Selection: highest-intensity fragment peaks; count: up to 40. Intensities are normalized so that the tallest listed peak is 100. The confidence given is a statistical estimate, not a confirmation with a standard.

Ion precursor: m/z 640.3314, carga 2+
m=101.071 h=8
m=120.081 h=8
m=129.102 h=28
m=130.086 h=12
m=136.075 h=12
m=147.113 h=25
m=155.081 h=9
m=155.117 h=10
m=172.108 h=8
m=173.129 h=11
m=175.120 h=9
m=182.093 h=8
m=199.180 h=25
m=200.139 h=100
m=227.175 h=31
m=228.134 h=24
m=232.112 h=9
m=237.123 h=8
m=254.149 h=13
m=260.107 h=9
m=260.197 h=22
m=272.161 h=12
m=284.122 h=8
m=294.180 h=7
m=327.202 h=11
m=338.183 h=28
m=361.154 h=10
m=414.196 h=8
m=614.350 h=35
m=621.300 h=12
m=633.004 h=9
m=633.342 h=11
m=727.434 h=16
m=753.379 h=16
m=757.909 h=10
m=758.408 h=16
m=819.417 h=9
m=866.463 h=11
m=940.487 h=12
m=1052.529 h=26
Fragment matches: 147.113 is y1; 294.180 is y2; 753.379 is y7; 866.463 is y8; 1052.529 is y10; 228.134 is b2; 414.196 is b4; 129.102 is y1-H2O; 130.086 is y1-NH3; 200.139 is a2; 254.149 is internal ISA-H2O; 272.161 is internal ISA; 120.081 is immonium F
Candidates, best first:
- [+57.0215]-GLGEISAATEFK (0.35)
Measured neutral mass: 1278.648 Da

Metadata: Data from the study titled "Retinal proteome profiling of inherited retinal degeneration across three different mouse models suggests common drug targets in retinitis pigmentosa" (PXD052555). The origin of the sample is Mus musculus. Recorded for this sample: material: retina; genotype: wild type; health: healthy; time: postnatal day 38; setting: dark rearing to postnatal day 28, then cyclic light rearing for 9 days; sex: female. The proteins were cleaved with trypsin. Peptides were fragmented with HCD and the spectra were recorded on Q Exactive.